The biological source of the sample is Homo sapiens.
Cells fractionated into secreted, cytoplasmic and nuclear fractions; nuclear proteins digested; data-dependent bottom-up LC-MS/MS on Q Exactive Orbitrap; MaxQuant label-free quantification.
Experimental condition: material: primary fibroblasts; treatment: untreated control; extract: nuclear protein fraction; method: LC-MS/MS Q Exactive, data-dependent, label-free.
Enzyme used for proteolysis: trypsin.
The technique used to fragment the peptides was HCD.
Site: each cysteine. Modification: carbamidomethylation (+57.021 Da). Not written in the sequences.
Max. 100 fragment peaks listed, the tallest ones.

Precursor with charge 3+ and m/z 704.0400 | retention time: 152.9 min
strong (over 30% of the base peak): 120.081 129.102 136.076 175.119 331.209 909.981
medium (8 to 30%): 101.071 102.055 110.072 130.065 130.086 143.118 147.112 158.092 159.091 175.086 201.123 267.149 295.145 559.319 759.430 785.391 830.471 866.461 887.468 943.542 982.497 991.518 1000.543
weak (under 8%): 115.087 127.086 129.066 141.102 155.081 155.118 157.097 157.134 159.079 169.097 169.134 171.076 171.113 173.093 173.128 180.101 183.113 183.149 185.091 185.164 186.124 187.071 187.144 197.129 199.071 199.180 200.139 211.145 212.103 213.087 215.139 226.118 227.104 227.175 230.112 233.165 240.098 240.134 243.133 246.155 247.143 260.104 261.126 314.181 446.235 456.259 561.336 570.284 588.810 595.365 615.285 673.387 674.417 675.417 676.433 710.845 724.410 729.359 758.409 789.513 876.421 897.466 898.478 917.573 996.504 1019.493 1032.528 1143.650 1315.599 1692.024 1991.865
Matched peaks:
- y1, 175.119
- y3, 331.209
- y4, 446.235
- y5, 559.319
- y7, 759.430
- y8, 830.471
- y16 2+, 866.461
- y17 2+, 909.981
- y18 2+, 991.518
- y1-NH3, 158.092
- y3-NH3, 314.181
- y18-H2O 2+, 982.497
- imm(E), 102.055
- imm(Y), 136.076
Likeliest peptide: KYSSTERDSLLASLLDGVR (confidence 0.99)
Formula: C90H152N26O32; Precursor error: -4.0 ppm; Share of listed intensity explained: 35%; Protein match: DnaJ homolog subfamily C member 13 (DNAJC13, O75165); Protein positions: 305-323; Taxon: Homo sapiens